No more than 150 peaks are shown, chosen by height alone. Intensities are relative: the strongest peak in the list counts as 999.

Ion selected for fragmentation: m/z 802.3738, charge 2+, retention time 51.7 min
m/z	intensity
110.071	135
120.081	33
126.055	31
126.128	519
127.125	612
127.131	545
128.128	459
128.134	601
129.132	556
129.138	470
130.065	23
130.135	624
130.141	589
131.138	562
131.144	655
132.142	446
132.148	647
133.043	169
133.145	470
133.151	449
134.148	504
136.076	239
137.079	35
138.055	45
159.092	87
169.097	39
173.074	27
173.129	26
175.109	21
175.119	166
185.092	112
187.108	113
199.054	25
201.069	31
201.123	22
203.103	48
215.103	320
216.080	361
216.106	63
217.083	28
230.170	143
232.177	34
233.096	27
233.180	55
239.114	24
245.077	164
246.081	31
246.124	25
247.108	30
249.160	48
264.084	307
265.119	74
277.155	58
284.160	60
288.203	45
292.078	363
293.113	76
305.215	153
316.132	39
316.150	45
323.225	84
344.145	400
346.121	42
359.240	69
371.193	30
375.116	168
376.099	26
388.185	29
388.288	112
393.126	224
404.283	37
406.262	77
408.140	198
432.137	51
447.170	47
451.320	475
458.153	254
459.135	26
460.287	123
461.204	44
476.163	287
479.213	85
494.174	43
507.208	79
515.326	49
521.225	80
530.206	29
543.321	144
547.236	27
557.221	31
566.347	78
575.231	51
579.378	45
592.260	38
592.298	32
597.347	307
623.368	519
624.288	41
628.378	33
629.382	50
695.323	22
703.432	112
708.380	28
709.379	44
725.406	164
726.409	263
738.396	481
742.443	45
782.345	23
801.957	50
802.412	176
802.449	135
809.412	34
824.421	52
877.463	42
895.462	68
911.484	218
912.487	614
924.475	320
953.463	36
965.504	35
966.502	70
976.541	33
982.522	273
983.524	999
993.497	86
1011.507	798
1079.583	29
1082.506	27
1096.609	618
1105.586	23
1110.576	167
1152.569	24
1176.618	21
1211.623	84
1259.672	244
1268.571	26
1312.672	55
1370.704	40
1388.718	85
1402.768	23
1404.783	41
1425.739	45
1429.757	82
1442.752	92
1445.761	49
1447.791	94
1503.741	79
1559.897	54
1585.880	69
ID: C(cam)MTTVSWDGDK(tmtpro) 99%
PTMs: carbamidomethylation on C1 and a TMTpro tag on K11 | Monoisotopic mass: 1602.7343 Da | Share of listed intensity explained: 55% | Organism: Rattus norvegicus | Precursor neutral mass: 1602.733 Da | Order not fixed by the main ion series: C1-M2
Ions assigned:
y1+ 451.320
y2+ 566.347
y3+ 623.368
y4+ 738.396
y5+ 924.475
y6+ 1011.507
y7+ 1110.576
y8+ 1211.623
y9+ 1312.672
b2+ 292.078
b3+ 393.126
b4+ 494.174
y6-H2O+ 993.497
b3-H2O+ 375.116
b4-H2O+ 476.163
b5-H2O+ 575.231
a2+ 264.084
imm C(cam) 133.043
imm W 159.092
intact tag 305.215
tag reporter 126.128
tag reporter 127.125
tag reporter 127.131
tag reporter 128.128
tag reporter 128.134
tag reporter 129.132
tag reporter 129.138
tag reporter 130.135
tag reporter 130.141
tag reporter 131.138
tag reporter 131.144
tag reporter 132.142
tag reporter 132.148
tag reporter 133.145
tag reporter 133.151
tag reporter 134.148

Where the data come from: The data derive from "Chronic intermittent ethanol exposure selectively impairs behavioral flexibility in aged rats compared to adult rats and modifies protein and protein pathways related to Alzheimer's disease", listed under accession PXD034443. The origin of the sample is Rattus norvegicus. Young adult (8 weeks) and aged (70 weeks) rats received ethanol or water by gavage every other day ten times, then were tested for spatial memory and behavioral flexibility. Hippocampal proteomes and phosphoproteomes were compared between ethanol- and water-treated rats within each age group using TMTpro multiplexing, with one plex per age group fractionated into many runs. The proteins underwent trypsin digestion. Measurements were performed with Q Exactive HF as the instrument.